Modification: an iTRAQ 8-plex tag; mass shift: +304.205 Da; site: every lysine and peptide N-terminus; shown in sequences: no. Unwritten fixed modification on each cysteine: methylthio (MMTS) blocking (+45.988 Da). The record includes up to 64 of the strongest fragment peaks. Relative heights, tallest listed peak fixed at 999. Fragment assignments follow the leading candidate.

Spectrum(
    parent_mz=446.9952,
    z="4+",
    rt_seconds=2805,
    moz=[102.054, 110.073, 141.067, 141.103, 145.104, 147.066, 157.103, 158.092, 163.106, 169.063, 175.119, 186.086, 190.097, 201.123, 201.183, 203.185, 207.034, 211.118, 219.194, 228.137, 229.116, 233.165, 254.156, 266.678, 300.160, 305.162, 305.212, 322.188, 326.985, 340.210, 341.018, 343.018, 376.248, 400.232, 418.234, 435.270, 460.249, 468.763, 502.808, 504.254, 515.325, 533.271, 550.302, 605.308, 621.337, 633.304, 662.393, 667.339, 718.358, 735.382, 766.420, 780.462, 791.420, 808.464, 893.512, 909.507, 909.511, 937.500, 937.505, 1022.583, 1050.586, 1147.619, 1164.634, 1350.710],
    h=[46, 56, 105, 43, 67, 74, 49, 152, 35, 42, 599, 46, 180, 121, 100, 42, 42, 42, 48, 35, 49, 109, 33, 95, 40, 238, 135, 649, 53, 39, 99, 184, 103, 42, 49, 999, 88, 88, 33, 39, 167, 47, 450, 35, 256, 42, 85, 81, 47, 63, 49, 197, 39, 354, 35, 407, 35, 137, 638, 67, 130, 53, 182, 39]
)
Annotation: 175.12 (y1 +R) | 322.19 (y2 +F) | 435.27 (y3 +L) | 550.30 (y4 +D) | 621.34 (y5 +A) | 735.38 (y6 +N) | 376.25 (b1 +A) | 266.68 (b2²⁺ +R) | 340.21 (b3²⁺ +F) | 808.46 (b4 +E) | 937.51 (b5 +E) | 1050.59 (b6 +L) | 1164.63 (b7 +N) | 1350.71 (b9 +AD) | 158.09 (y1-NH3) | 305.16 (y2-NH3) | 533.27 (y4-NH3) | 718.36 (y6-NH3) | 515.33 (b2-NH3) | 662.39 (b3-NH3) | 791.42 (b4-NH3) | 460.25 (b5-H2O²⁺) | 1147.62 (b7-NH3) | 667.34 (b9-NH3²⁺) | 909.51 (a5) | 186.09 (internal NA) | 228.14 (internal LN) | 102.05 (imm(E)) | 305.21 (tag ion)
Candidate: ARFEELNADLFR
Estimated confidence: confident
Molecular formula: C73[13C]7H125N22[15N]O23 | Monoisotopic mass: 1783.9524 Da | Mass error: -0.4 ppm | Bond coverage: 11 of 11 | Residues whose order the peaks leave open: none

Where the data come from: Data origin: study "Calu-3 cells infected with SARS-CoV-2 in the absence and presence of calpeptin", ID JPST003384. The sample derives from Homo sapiens. The study examines how the proteome of the human lung adenocarcinoma cell line Calu-3 changes on SARS-CoV-2 infection. Infection was done with and without calpeptin, a cysteine protease inhibitor that acts on the viral protease Mpro and on host cathepsin L and calpain. Each sample was fractionated, apparently by cation exchange, and the fractions were analysed by LC-MS/MS. Cell lysate proteins digested and fractionated (apparently cation exchange, CEX fractions); 85 min LC gradient on a TripleTOF 5600. Sample conditions: strain: Calu-3; material: cells. The peptides result from digestion with trypsin. Mass spectrometer: TripleTOF 5600.